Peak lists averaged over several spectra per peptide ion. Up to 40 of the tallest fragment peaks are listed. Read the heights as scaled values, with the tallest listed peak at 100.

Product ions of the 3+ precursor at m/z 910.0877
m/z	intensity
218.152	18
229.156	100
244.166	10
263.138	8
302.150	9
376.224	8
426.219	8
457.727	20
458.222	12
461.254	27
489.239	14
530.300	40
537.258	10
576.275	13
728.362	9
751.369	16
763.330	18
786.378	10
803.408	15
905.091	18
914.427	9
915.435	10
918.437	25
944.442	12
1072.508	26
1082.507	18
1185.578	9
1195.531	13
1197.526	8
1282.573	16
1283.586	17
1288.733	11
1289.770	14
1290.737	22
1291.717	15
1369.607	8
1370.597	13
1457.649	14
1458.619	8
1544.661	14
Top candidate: SAPSSHYTLQLSSSSNYDNLN(deam)GWAK
Chance of being right: 90%
Molecular formula: C118H174N32O43; Intensity explained: 36%; Bond coverage: 11 of 24
Marked peaks:
- 218.152: y2
- 461.254: y4
- 576.275: y5
- 803.408: y7
- 918.437: y8
- 1195.531: y10
- 1282.573: y11
- 1369.607: y12
- 944.442: b9
- 1072.508: b10
- 1185.578: b11
- 786.378: y7-NH3
- 763.330: y14-H2O²⁺
- 1283.586: y11 M+1
- 1370.597: y12 M+1

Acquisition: Derived from Escherichia coli. Peptide fragmentation: HCD.